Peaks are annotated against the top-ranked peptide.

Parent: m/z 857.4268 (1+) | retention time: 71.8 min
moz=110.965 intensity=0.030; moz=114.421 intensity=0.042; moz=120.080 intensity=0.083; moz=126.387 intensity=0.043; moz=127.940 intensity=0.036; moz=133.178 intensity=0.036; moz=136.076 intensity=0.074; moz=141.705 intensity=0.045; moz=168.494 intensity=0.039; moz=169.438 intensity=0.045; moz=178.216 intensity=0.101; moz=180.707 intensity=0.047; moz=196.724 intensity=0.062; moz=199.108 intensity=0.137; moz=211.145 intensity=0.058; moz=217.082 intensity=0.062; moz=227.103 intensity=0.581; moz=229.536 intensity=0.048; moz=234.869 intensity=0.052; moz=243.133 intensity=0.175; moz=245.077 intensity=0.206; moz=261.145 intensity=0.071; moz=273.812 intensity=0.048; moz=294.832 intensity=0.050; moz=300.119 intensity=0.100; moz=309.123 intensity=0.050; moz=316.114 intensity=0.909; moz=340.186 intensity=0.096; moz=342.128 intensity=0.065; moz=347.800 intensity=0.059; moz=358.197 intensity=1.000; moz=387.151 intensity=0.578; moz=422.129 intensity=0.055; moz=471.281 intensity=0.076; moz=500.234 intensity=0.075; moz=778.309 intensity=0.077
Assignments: {"261.145": "y2+", "358.197": "y3+", "471.281": "y4+", "245.077": "b2+", "316.114": "b3+", "387.151": "b4+", "500.234": "b5+", "243.133": "y2-H2O+", "340.186": "y3-H2O+", "217.082": "a2+", "199.108": "PE-CO internal", "211.145": "LP internal", "227.103": "PE internal"}
Top candidate: DEAALPEL - confident
PTMs: none; Elemental formula: C37H60N8O15; Calculated mass: 856.4178 Da; Error: +2.0 ppm; Matched intensity: 76%; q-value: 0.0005; Protein's organism: Homo sapiens; Residues whose order the peaks leave open: D1-E2, E7-L8

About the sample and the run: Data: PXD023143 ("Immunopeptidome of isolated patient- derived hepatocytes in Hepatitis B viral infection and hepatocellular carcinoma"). Source organism: Homo sapiens. Sample conditions: extract: HLA-I bound peptides (immunoprecipitation). Digestion protocol: none (no protease). These are HCD spectra acquired on Orbitrap Fusion Lumos.